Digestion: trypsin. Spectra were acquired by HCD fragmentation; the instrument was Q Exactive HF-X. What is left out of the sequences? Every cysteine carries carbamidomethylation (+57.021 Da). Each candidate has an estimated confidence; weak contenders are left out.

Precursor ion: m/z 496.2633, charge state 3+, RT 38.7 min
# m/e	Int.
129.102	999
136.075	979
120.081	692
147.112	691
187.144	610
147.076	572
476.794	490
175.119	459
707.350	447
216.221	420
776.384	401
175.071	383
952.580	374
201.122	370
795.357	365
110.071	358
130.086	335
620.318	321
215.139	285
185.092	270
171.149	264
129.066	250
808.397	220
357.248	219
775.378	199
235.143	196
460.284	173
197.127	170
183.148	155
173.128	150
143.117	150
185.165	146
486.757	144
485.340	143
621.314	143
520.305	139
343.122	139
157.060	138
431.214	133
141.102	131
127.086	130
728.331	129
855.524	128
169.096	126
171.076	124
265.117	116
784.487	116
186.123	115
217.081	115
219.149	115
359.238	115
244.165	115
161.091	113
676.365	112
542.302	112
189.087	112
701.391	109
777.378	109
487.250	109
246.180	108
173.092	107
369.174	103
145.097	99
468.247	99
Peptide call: SSGDTSPVEAAKPLK
ID confidence: 99%
Alternative assignments: none close
PTMs: none
Molecular formula: C63H107N17O24
Monoisotopic mass: 1485.7675 Da
Bond coverage: 7 of 14
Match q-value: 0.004
Order taken from the database: G3-T5, V8-A11, P13-L14
Annotation:
129.102  y1-H2O
147.112  y1
147.076  a2
476.794  y9^2
175.071  b2
952.580  y9
130.086  y1-NH3
357.248  y3
485.340  y4
520.305  y10^2
157.060  b2-H2O
855.524  y8
468.247  internal PVEAA